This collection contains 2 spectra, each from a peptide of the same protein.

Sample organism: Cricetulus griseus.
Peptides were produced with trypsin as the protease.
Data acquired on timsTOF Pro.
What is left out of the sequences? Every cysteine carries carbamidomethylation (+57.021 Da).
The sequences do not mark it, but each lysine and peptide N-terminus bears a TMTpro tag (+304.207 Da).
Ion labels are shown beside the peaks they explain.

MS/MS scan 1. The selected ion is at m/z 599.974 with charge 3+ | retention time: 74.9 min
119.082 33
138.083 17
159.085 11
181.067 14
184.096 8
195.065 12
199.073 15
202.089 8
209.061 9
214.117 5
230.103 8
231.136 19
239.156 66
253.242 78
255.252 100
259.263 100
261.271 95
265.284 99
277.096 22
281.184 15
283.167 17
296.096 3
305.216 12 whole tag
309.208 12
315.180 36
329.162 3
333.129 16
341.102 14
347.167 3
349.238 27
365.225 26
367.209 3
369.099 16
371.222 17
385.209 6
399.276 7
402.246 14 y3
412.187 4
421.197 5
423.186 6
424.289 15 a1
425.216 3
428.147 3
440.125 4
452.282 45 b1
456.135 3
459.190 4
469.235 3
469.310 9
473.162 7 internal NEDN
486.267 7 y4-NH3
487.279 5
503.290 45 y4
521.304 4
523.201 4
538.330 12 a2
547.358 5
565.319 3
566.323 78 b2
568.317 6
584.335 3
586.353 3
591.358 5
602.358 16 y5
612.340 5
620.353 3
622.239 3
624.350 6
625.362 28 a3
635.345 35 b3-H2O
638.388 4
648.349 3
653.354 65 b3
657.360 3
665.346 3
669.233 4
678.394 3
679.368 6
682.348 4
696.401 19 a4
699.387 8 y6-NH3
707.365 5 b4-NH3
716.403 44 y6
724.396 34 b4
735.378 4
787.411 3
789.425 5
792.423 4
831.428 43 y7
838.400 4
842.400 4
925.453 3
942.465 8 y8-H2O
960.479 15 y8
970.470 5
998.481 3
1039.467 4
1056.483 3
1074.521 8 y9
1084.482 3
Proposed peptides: {"FNSANEDNVTQVR": "99%"}

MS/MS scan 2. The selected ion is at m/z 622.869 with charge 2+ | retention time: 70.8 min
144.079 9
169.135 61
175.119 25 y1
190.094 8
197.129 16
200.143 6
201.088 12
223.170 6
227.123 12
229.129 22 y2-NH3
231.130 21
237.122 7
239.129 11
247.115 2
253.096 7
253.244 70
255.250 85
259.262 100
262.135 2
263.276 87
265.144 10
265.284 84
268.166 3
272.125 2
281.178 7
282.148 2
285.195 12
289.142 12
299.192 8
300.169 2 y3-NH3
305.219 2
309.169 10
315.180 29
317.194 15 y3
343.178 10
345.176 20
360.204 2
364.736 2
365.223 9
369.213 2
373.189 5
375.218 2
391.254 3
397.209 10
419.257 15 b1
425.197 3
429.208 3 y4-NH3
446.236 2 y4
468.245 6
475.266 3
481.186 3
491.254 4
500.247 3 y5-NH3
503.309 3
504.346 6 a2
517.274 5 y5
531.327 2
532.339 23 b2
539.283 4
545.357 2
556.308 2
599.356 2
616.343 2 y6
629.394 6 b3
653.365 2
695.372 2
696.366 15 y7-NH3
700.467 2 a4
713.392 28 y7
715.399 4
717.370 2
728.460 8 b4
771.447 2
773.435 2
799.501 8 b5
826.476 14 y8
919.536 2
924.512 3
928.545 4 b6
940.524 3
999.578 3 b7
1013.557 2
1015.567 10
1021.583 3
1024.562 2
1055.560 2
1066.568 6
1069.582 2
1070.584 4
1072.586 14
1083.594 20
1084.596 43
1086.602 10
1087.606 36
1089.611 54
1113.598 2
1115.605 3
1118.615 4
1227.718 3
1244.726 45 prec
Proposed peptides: {"NLPVAEAAR": "99%"}

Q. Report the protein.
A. Catalase (Cat, G3GYY6).

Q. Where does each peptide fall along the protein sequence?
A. NLPVAEAAR (272-280), FNSANEDNVTQVR (460-472).

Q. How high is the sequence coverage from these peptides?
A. 22 of 555 residues (4%).